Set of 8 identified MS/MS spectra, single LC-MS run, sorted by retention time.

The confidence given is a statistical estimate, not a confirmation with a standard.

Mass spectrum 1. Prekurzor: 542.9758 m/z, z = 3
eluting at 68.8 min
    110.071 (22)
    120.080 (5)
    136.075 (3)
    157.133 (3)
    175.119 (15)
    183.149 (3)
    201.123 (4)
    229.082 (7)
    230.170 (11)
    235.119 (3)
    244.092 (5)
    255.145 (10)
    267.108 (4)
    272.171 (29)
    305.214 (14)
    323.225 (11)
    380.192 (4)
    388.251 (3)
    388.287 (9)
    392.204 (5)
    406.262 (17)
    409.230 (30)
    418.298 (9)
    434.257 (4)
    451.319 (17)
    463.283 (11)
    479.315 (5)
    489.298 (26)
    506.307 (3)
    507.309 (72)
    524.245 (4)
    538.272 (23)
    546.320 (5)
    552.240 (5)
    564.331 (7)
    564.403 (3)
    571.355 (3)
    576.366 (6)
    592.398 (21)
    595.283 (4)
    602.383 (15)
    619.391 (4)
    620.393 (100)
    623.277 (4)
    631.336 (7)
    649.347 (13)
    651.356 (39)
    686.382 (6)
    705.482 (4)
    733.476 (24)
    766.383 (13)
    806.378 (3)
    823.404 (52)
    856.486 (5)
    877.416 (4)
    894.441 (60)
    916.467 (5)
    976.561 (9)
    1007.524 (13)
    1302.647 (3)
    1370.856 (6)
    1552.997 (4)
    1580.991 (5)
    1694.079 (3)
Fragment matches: 110.071: imm(H); 175.119: y1; 235.119: int(HP); 244.092: int(AGD); 255.145: y2-NH3; 267.108: int(EH); 272.171: y2; 305.214: cleaved tag; 380.192: int(IEH); 392.204: y3-NH3; 406.262: b1; 409.230: y3; 479.315: a2; 489.298: b2-H2O; 507.309: b2; 538.272: y4; 592.398: a3; 602.383: b3-H2O; 620.393: b3; 651.356: y5; 705.482: a4; 733.476: b4; 766.383: y6; 806.378: y7-NH3; 823.404: y7; 877.416: y8-NH3; 894.441: y8; 976.561: b7; 1007.524: y9
Candidate peptides:
  (+304.21)-TTLLAGDIEHPR 99%
Mods: a TMTpro tag on the N-terminus
Calculated mass: 1625.9062 Da

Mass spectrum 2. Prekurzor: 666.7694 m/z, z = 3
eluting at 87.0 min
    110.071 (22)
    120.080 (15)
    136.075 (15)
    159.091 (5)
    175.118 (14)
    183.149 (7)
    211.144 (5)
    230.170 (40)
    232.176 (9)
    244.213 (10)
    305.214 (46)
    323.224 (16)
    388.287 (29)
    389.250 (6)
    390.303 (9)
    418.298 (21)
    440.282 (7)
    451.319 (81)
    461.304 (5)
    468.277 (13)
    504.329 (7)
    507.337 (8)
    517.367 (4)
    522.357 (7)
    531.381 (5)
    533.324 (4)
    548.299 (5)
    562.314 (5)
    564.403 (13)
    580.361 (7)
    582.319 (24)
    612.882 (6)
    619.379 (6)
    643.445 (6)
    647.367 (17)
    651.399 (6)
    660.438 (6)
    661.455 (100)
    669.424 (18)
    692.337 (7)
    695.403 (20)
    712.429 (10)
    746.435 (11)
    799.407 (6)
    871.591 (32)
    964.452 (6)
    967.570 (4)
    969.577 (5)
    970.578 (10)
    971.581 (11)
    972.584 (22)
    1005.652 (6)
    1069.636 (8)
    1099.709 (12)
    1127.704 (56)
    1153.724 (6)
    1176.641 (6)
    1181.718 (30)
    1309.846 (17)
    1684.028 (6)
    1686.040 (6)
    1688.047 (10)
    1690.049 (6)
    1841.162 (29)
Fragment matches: 136.075: imm(Y); 305.214: cleaved tag; 440.282: a1; 451.319: y1; 468.277: b1; 564.403: y2; 582.319: b2; 612.882: b5^2; 643.445: y3-H2O; 660.438: int(NLK(+304.21)); 661.455: y3; 669.424: b6^2; 695.403: b3; 871.591: y5; 1099.709: a4; 1127.704: b4
Candidate peptides:
  (+304.21)-YNLK(+304.21)PIPLK(+304.21) 99%
Mods: a TMTpro tag on the N-terminus, a TMTpro tag on K4 and a TMTpro tag on K9
Calculated mass: 1997.2859 Da

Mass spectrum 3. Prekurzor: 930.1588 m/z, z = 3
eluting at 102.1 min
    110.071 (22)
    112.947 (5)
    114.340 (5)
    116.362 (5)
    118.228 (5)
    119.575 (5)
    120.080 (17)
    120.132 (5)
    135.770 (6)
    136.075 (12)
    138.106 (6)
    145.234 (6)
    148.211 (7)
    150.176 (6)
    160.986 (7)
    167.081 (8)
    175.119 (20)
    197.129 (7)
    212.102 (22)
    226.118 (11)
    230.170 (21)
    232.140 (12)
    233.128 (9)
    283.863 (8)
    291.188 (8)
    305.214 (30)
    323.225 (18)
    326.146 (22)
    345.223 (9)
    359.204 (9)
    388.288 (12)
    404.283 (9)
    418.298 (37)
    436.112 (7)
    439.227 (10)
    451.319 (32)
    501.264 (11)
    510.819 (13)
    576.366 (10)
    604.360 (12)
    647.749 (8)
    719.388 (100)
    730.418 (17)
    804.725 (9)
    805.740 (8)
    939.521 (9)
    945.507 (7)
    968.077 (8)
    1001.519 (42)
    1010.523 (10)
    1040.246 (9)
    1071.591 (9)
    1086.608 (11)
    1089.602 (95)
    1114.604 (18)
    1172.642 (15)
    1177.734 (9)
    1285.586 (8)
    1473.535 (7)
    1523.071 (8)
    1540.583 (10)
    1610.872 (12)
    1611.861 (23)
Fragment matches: 136.075: imm(Y); 175.119: y1; 212.102: int(PN); 226.118: int(PQ); 232.140: y2; 305.214: cleaved tag; 326.146: int(PNN); 345.223: y3; 418.298: b1; 439.227: int(IPNN); 576.366: a3; 604.360: b3; 719.388: b4; 730.418: y7; 1001.519: b7; 1071.591: y10-H2O; 1086.608: a8; 1089.602: y10; 1114.604: b8; 1172.642: y11-CH4SO
Candidate peptides:
  (+304.21)-IGEDPQGIPNNLM(+15.99)PYVSQVAIGR 90%
Mods: a TMTpro tag on the N-terminus and oxidation on M13
Calculated mass: 2787.4550 Da

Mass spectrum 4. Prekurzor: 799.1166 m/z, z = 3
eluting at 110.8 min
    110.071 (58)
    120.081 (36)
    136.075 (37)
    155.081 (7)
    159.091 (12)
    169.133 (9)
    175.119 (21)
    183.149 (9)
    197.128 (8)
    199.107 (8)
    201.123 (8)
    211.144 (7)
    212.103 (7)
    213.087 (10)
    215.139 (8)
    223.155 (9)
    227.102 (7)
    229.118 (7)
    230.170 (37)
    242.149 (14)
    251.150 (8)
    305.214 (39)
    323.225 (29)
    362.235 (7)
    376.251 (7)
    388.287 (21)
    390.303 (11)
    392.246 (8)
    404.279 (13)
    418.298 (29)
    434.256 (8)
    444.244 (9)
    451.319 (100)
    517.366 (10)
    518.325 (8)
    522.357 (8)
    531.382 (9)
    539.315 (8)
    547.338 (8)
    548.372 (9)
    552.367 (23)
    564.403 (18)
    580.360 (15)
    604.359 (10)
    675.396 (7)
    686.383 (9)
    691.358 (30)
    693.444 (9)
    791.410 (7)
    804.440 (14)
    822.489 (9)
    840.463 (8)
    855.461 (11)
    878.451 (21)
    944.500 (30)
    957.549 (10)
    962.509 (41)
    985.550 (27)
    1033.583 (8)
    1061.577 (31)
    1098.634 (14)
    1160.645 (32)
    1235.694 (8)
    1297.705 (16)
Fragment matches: 110.071: imm(H); 136.075: imm(Y); 197.128: int(LT-H2O); 201.123: int(DL-CO); 213.087: int(PD); 215.139: int(LT); 223.155: int(HI-CO); 229.118: int(DL); 251.150: int(HI); 305.214: cleaved tag; 392.246: b1; 451.319: y1; 564.403: y2; 691.358: b4; 693.444: y3; 804.440: b5; 822.489: y4; 944.500: b7-H2O; 962.509: b7; 985.550: y5; 1033.583: a8; 1061.577: b8; 1098.634: y6; 1160.645: b9; 1235.694: y7; 1297.705: b10
Candidate peptides:
  (+304.21)-SSPDLTGVVHIYEELK(+304.21) 99%
Mods: a TMTpro tag on the N-terminus and a TMTpro tag on K16
Calculated mass: 2394.3292 Da

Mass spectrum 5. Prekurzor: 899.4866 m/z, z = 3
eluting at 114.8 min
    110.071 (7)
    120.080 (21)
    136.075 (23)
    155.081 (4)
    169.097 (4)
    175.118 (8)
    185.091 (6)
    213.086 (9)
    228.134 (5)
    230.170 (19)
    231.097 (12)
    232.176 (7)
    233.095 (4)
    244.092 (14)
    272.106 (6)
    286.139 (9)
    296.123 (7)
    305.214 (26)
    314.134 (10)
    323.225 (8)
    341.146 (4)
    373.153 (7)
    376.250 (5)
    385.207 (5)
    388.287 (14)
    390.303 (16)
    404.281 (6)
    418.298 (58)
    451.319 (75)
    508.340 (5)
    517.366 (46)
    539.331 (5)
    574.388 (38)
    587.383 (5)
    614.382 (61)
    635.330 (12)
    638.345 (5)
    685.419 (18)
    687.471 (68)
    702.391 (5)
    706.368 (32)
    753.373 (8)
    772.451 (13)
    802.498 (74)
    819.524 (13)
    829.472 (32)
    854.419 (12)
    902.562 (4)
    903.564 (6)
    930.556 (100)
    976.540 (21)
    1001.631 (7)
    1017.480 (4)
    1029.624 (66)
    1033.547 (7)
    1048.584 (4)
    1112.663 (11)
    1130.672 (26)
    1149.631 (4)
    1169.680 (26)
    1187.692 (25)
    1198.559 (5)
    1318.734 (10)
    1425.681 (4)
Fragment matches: 120.080: imm(F); 136.075: imm(Y); 213.086: int(TE-H2O); 228.134: int(QV); 231.097: int(TE); 233.095: int(MT); 244.092: int(DQ); 286.139: int(GLD); 305.214: cleaved tag; 385.207: int(VGLD); 390.303: a1; 418.298: b1; 451.319: y1; 517.366: b2; 574.388: b3; 614.382: y2; 685.419: y3; 687.471: b4; 772.451: y4; 802.498: b5; 829.472: y5; 902.562: a6; 930.556: b6; 976.540: y6; 1001.631: a7; 1029.624: b7; 1112.663: b8-H2O; 1130.672: b8; 1169.680: b9-H2O; 1187.692: b9; 1318.734: b10
Candidate peptides:
  (+304.21)-IVGLDQVTGMTETAFGSAYK(+304.21) 99%
Mods: a TMTpro tag on the N-terminus and a TMTpro tag on K20
Calculated mass: 2695.4388 Da

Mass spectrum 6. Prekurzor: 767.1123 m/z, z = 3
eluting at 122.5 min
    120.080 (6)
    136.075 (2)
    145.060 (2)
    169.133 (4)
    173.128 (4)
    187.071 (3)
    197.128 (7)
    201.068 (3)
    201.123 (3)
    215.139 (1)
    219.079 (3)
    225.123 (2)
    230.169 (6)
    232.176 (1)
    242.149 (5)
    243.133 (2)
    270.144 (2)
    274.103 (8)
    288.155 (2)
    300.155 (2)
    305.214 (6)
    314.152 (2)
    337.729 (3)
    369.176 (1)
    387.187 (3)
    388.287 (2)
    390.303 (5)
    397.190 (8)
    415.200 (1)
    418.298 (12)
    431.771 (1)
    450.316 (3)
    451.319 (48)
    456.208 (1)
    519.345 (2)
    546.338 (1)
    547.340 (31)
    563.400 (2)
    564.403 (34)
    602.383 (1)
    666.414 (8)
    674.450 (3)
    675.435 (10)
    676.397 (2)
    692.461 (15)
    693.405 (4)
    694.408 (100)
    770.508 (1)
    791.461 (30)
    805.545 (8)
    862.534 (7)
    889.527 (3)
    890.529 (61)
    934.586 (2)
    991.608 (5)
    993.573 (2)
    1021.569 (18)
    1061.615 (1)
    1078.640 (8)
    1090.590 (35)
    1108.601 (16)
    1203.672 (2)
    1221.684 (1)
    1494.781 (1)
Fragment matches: 120.080: imm(F); 145.060: int(SG); 169.133: int(PV-CO); 173.128: int(SI-CO); 187.071: int(GE); 197.128: int(PV); 201.068: int(MS-H2O); 201.123: int(SI); 215.139: int(EL-CO); 219.079: int(MS); 225.123: int(EL-H2O); 242.149: int(LQ); 243.133: int(EL); 270.144: int(SIS-H2O); 274.103: int(SGE); 288.155: int(SIS); 300.155: int(GEL); 305.214: cleaved tag; 387.187: int(ISGE); 390.303: a1; 415.200: int(PVMS); 418.298: b1; 451.319: y1; 519.345: a2; 547.340: b2; 564.403: y2; 666.414: a3; 674.450: y3-H2O; 675.435: y3-NH3; 676.397: b3-H2O; 692.461: y3; 694.408: b3; 791.461: b4; 805.545: y4; 862.534: a5; 890.529: b5; 934.586: y5; 991.608: y6; 993.573: a6; 1021.569: b6; 1061.615: y7-NH3; 1078.640: y7; 1090.590: b7-H2O; 1108.601: b7; 1203.672: b8-H2O; 1221.684: b8; 1494.781: b11
Candidate peptides:
  (+304.21)-IEFPVMSISGELQLK(+304.21) 99%
Mods: a TMTpro tag on the N-terminus and a TMTpro tag on K15
Calculated mass: 2298.3154 Da

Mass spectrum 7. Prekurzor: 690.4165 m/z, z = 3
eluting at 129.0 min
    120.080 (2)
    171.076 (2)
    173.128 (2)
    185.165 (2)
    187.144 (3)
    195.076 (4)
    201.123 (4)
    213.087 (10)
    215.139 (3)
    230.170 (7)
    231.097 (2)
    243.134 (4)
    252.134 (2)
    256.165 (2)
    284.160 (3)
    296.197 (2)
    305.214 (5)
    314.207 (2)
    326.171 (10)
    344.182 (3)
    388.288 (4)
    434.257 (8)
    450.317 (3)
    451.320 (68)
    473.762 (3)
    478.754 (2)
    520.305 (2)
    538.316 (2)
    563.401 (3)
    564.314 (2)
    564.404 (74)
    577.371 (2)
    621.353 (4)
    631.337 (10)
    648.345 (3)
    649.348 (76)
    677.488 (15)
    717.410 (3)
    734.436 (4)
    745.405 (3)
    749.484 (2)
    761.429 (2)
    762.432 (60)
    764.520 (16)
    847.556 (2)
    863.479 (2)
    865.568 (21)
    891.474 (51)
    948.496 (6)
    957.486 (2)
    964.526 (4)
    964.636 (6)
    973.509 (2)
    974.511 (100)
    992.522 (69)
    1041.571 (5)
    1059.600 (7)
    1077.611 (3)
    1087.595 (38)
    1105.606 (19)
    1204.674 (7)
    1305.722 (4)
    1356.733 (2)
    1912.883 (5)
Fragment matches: 173.128: int(VT-CO); 187.144: int(TL-CO); 201.123: int(VT); 213.087: int(ET-H2O); 215.139: int(TL); 231.097: int(ET); 243.134: int(IE); 296.197: int(TLV-H2O); 305.214: cleaved tag; 314.207: int(TLV); 326.171: int(IET-H2O); 344.182: int(IET); 434.257: b1; 451.320: y1; 564.404: y2; 621.353: a3; 631.337: b3-H2O; 649.348: b3; 677.488: y3; 734.436: a4; 745.405: b4-NH3; 762.432: b4; 764.520: y4; 847.556: y5-H2O; 863.479: a5; 865.568: y5; 891.474: b5; 964.526: a6; 964.636: y6; 974.511: b6-H2O; 992.522: b6; 1077.611: a7; 1087.595: b7-H2O; 1105.606: b7; 1204.674: b8; 1305.722: b9
Candidate peptides:
  (+304.21)-ESQIETLVTSLLK(+304.21) 99%
Mods: a TMTpro tag on the N-terminus and a TMTpro tag on K13
Calculated mass: 2068.2277 Da

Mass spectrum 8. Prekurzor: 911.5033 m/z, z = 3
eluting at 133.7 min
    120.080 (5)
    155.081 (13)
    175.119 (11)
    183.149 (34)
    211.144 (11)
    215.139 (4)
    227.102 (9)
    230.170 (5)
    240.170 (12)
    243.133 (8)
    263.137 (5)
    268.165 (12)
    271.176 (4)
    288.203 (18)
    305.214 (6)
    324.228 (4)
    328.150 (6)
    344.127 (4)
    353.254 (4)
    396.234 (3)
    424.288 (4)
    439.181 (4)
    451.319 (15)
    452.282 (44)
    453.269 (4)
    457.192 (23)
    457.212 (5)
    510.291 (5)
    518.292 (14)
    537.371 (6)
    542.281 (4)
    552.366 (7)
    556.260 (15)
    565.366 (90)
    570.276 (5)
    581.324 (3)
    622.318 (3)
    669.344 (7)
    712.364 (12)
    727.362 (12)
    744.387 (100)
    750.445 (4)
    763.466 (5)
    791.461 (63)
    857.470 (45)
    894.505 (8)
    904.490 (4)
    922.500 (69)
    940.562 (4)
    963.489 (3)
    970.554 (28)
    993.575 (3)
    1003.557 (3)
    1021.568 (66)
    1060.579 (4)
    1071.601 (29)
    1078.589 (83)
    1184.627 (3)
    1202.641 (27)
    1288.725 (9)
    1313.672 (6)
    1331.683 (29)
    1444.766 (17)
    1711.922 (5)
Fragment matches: 120.080: imm(F); 155.081: int(GP); 175.119: y1; 183.149: int(IP-CO); 211.144: int(IP); 215.139: int(TL); 227.102: int(PE); 243.133: int(LE); 268.165: int(GPI); 271.176: y2-NH3; 288.203: y2; 305.214: cleaved tag; 324.228: int(PIL); 328.150: int(PET); 424.288: a1; 452.282: b1; 453.269: int(PILE); 457.192: int(PETE); 457.212: int(PEMV); 518.292: y4; 537.371: a2; 565.366: b2; 570.276: int(PETEL); 727.362: y6-NH3; 744.387: y6; 763.466: a4; 791.461: b4; 857.470: y7; 894.505: a5; 904.490: b5-H2O; 922.500: b5; 970.554: y8; 993.575: a6; 1003.557: b6-H2O; 1021.568: b6; 1060.579: b7-H2O; 1071.601: y9; 1078.589: b7; 1184.627: y10-H2O; 1202.641: y10; 1288.725: b9; 1313.672: y11-H2O; 1331.683: y11; 1444.766: y12; 1711.922: y15
Candidate peptides:
  (+304.21)-FIPEMVGPILEMTLIPETELR 99%
Mods: a TMTpro tag on the N-terminus
Calculated mass: 2731.4865 Da

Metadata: Species: Mus musculus. Enzyme used for proteolysis: trypsin. For these measurements the instrument was Orbitrap Fusion Lumos.